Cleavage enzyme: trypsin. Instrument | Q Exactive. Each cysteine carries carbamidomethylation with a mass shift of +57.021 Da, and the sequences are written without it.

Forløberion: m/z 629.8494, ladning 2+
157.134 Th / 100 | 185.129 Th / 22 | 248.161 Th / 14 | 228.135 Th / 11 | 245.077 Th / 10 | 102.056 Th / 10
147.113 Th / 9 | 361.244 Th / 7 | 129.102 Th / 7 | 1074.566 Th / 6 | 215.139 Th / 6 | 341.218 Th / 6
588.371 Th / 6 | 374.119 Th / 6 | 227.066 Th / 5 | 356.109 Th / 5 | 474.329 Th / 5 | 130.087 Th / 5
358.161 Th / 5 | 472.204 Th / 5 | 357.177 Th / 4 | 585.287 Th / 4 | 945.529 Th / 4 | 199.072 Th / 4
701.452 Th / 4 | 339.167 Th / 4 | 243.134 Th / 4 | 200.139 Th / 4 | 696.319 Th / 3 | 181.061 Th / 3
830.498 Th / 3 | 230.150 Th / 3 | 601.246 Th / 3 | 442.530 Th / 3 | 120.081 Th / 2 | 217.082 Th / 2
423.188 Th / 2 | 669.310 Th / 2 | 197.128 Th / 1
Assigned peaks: immonium E 102.056 | y1-18 129.102 | y1-17 130.087 | y1 147.113 | a2 157.134 | b2 185.129 | internal LT-18 197.128 | internal LN-28 200.139 | internal LT 215.139 | internal ED-28 217.082 | internal ED-18 227.066 | internal LN 228.135 | y2-18 230.150 | internal IE 243.134 | internal ED 245.077 | y2 248.161 | internal ELN-18 339.167 | internal LNL 341.218 | internal EDE-18 356.109 | internal ELN 357.177 | internal IED 358.161 | y3 361.244 | internal EDE 374.119 | internal DELN 472.204 | y4 474.329 | y5 588.371 | y6 701.452 | y7 830.498 | y8 945.529 | y9 1074.566
Assignment: AIEDELNLLTK
Confidence: near certain
Also possible: none close
Mods: none | Formula: C55H95N13O20 | Calculated monoisotopic mass: 1257.6816 Da | Share of listed intensity explained: 92% | Backbone bonds with an ion: 9 of 10 | Observed mass: 1257.684 Da | Residues whose order the peaks leave open: A1-I2